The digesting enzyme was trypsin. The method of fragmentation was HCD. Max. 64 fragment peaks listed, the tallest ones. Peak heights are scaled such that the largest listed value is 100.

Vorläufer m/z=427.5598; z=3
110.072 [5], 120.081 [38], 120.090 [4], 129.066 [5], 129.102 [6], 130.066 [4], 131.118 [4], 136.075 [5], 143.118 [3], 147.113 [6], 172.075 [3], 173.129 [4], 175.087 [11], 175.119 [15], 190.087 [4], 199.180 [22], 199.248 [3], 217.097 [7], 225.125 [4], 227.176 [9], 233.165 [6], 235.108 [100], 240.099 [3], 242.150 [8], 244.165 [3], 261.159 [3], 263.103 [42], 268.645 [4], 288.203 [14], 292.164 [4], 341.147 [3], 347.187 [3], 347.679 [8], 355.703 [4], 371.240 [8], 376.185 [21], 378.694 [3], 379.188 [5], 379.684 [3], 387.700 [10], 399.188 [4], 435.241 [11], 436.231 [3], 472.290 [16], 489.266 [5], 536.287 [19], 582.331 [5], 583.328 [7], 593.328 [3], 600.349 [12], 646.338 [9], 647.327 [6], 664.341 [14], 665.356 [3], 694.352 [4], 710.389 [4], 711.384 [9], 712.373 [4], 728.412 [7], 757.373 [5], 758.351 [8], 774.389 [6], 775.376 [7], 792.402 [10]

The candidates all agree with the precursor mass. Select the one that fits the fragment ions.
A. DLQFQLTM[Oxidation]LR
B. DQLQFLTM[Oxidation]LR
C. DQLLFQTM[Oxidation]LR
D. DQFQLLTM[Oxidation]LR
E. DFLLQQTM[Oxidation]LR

Candidate E. The counts of b and y ions that match are 6 for A, 6 for B, 7 for C, 6 for D and 11 for E.

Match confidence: firm, 99%
Assigned peaks:
imm F: 120.081
y1: 175.119
int. LL-CO: 199.180
int. LL: 227.176
int. FL-CO: 233.165
a2: 235.108
int. LQ: 242.150
int. FL: 261.159
b2: 263.103
y4^2+: 268.645
y2: 288.203
y3-CH4SO: 371.240
b3: 376.185
y6-H2O^2+: 387.700
y3: 435.241
y4-CH4SO: 472.290
b4: 489.266
y4: 536.287
y9^2+: 583.328
y5-CH4SO: 600.349
y5-H2O: 646.338
y5-NH3: 647.327
y5: 664.341
y6-H2O: 774.389
y6-NH3: 775.376
y6: 792.402